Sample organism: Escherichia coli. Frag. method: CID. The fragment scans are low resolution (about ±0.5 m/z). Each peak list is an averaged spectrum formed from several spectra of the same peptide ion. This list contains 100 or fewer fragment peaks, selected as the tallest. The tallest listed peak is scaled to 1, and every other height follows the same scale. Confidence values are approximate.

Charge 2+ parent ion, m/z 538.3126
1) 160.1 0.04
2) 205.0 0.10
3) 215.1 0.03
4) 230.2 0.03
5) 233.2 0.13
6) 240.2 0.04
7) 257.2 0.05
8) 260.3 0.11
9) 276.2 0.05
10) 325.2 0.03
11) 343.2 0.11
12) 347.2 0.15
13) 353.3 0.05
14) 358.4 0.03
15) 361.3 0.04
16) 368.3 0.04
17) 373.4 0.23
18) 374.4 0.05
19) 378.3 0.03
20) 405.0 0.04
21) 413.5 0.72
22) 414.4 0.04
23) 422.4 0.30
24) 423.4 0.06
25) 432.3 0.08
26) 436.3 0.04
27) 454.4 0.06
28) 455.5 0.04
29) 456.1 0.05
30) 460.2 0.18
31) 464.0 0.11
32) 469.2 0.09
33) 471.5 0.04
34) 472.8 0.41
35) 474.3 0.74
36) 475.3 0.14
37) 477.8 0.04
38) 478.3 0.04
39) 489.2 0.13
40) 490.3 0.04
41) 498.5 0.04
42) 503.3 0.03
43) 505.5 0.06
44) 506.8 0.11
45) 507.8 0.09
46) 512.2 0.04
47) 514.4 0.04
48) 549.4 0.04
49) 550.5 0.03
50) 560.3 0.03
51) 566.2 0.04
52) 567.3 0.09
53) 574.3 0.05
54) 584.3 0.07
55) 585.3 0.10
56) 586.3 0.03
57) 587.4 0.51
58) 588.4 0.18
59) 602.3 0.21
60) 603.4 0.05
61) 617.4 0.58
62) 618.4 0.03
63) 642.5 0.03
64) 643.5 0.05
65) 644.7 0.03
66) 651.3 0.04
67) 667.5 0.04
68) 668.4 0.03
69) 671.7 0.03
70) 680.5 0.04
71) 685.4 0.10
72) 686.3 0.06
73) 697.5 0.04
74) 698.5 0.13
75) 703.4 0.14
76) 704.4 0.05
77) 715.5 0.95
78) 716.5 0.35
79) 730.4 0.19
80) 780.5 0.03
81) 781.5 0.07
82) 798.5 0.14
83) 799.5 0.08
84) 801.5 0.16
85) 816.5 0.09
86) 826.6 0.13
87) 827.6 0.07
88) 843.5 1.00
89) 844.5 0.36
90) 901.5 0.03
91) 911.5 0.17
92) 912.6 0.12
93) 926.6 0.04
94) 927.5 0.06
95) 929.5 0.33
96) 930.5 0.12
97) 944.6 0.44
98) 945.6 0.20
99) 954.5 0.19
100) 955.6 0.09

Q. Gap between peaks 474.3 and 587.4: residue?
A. A residue mass of 113.1, that of leucine or isoleucine (L/I), matches the observed gap of 113.1.

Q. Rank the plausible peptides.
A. MTQQITLIK
Probability correct: 99%
Also possible: -

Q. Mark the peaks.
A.
b2-18 215.1
b2 233.2
y2 260.3
b3-18 343.2
b3 361.3
y3 373.4
y3 M+1 374.4
y7^2 422.4
y8^2 472.8
y4 474.3
y4 M+1 475.3
b4 489.2
b4 M+1 490.3
a5 574.3
b5-18 584.3
b5-17 585.3
b5-17 M+1 586.3
y5 587.4
y5 M+1 588.4
b5 602.3
b5 M+1 603.4
b6-18 685.4
y6-18 697.5
b6 703.4
b6 M+1 704.4
y6 715.5
y6 M+1 716.5
b7-18 798.5
b7 816.5
y7 843.5
y7 M+1 844.5
a8 901.5
b8-18 911.5
b8-18 M+1 912.6
y8-18 926.6
b8 929.5
b8 M+1 930.5
y8 944.6
y8 M+1 945.6

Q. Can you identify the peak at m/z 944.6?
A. The peak at m/z 944.6 is the ion y8, which here means the last 8 residues (TQQITLIK), charge 1+.

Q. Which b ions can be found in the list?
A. b2, b3, b4, b5, b6, b7 and b8.